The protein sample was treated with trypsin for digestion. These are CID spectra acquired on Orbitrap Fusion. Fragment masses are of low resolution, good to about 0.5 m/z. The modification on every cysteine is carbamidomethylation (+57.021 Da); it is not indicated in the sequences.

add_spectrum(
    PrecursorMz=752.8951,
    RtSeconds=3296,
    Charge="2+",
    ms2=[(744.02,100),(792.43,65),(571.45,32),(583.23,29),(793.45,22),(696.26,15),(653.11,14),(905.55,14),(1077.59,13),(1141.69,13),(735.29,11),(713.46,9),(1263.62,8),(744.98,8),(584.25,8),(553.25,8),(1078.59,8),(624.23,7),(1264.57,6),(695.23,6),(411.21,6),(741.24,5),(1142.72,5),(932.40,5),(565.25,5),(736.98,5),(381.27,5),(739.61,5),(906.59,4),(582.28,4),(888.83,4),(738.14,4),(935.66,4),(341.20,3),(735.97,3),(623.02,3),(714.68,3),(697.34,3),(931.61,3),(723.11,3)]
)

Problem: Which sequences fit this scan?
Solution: QLGEGDLPAATASFK (very strong, 99%)

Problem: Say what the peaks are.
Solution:
| m/z | ion |
|---|---|
| 381.27 | y3 |
| 553.25 | y5 |
| 624.23 | y6 |
| 792.43 | y8 |
| 905.55 | y9 |
| 1077.59 | y11 |
| 1263.62 | y13 |
| 713.46 | b7 |
| 411.21 | b4-NH3 |
| 582.28 | b6-H2O |
| 583.23 | b6-NH3 |
| 696.26 | b7-NH3 |
| 744.02 | p-H2O++ |
| 584.25 | b6-NH3 13C |
| 697.34 | b7-NH3 13C |
| 793.45 | y8 13C |
| 906.59 | y9 13C |
| 1078.59 | y11 13C |
| 1264.57 | y13 13C |

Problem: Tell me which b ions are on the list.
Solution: b7.

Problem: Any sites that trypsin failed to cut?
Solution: No missed sites.

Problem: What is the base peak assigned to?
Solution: The ion at m/z 744.02 is p-H2O++, corresponding to the whole peptide after loss of water.

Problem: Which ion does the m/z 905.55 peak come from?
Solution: For m/z 905.55, the assignment is y9: the last 9 residues (LPAATASFK), charge 1+.